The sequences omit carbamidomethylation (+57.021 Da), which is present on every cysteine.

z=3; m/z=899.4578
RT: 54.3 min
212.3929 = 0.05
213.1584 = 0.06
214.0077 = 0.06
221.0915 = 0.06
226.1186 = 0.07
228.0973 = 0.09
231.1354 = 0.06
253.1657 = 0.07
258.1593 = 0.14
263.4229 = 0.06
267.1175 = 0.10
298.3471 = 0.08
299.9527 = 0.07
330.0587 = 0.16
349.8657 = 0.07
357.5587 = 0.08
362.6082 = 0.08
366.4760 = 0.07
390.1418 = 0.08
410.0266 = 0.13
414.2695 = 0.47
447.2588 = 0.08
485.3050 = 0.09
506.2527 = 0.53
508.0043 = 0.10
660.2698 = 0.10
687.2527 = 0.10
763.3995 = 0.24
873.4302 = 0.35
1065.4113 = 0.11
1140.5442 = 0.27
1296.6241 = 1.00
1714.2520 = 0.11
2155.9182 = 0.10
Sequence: LRFEGHGVDEVGIVESVSGEDAPAVK, 60%
Peak labels:
414.2695	y4
485.3050	y5
873.4302	y9
506.2527	b9++
1140.5442	b10
1296.6241	b12
253.1657	b2-NH3
213.1584	internal IV

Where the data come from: Proteins were digested with trypsin.